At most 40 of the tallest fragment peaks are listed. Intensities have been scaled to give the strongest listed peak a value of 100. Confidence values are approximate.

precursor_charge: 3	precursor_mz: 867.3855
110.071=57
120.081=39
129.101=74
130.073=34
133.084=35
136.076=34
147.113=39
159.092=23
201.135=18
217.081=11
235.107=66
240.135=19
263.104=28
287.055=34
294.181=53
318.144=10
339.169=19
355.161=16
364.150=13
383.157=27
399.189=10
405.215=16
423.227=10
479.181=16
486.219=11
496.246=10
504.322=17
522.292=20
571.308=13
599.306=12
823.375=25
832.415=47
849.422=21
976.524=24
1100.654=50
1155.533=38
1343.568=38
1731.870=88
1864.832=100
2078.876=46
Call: DFTDEKPMAWSHFNAEGDVEFK, probability 90%
Modified residues: none | Molecular formula: C117H162N28O38S | Monoisotopic mass: 2599.1326 Da | Precursor error: +0.8 ppm | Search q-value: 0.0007 | Residues the ladder does not order: D1-F2, E5-K6, P7-H12, F13-A15, E16-D18
Annotation: 110.07 (Imm-H); 120.08 (Imm-F); 129.10 (y1-H2O+); 147.11 (y1+); 159.09 (Imm-W); 217.08 (TD internal); 235.11 (a2+); 263.10 (b2+); 294.18 (y2+); 364.15 (b3+); 405.22 (y3-H2O+); 423.23 (y3+); 479.18 (b4+); 486.22 (PMAW internal); 522.29 (y4+); 823.38 (y7+); 1155.53 (y10+); 1864.83 (y16+); 2078.88 (b18+)

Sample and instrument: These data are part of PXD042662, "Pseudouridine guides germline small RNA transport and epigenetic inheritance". Sample organism: Arabidopsis thaliana. The study asks whether pseudouridine marks inherited germline small RNAs in Arabidopsis and mouse. This proteomics part immunoprecipitates GFP-tagged NHP2, a cofactor of the pseudouridine synthase DKC1, from Arabidopsis plants and compares it with control immunoprecipitations from wild-type Col-0 plants to find interacting proteins such as Argonautes. Anti-GFP magnetic bead co-IP from GFP-NHP2 or Col-0 tissue; in-solution trypsin digestion (TCEP, MMTS); Evosep One 88 min gradient on C18 column; Orbitrap Exploris 480, positive mode DDA, HCD. Sample conditions: extract: anti-GFP immunoprecipitation. Protein cleavage by trypsin. Spectra from Orbitrap Exploris 480.